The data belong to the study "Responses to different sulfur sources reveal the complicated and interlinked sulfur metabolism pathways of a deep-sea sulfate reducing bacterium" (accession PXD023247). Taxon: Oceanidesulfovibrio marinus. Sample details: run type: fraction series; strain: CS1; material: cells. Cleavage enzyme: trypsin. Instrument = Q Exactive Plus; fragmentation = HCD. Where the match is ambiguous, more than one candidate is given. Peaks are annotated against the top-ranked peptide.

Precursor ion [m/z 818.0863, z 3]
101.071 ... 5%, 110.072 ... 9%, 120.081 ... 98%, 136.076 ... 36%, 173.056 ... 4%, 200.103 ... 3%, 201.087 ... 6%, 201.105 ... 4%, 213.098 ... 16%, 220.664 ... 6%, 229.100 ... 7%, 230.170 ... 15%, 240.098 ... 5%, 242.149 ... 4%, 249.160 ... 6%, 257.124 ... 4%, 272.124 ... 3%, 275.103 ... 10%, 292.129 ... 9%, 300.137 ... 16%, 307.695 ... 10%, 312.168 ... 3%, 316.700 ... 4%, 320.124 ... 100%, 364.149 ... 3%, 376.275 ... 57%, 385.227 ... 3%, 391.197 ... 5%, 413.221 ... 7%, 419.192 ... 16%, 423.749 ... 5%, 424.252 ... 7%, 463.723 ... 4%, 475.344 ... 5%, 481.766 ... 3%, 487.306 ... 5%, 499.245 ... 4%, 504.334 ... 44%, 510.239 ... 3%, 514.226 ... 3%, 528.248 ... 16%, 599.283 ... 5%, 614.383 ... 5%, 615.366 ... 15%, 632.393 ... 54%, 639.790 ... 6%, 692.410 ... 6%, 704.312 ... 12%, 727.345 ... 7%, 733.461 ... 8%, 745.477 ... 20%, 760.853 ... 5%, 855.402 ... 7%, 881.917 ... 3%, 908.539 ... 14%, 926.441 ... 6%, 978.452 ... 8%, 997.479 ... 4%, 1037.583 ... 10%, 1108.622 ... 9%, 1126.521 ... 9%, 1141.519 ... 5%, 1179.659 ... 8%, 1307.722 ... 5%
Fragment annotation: {"376.275": "y1", "504.334": "y2", "632.393": "y3", "316.700": "y3²⁺", "745.477": "y4", "908.539": "y5", "1037.583": "y6", "1108.622": "y7", "1179.659": "y8", "1307.722": "y9", "173.056": "b2", "320.124": "b3", "419.192": "b4", "487.306": "y2-NH3", "614.383": "y3-H2O", "615.366": "y3-NH3", "292.129": "a3", "391.197": "a4", "200.103": "internal AQ", "201.087": "internal AE", "201.105": "internal PM-CO", "229.100": "internal PM", "242.149": "internal IQ", "257.124": "internal QQ", "272.124": "internal AAE", "300.137": "internal PMA", "364.149": "internal AEY", "413.221": "internal PMAL", "528.248": "internal PMALD", "599.283": "internal PMALDA", "101.071": "Q immonium", "120.081": "F immonium", "136.076": "Y immonium", "230.170": "intact tag"}
Likeliest peptide: DGFVPMALDAQQAAEYIQQK[+229.1629]
Confidence: confident
Molecular formula: C106[13C]4H171N26[15N]O34S | Theoretical neutral mass: 2451.2307 Da | Mass error: +2.6 ppm | Bond coverage: 12 of 19 | Protein's organism: Oceanidesulfovibrio marinus | Precursor neutral mass: 2451.237 Da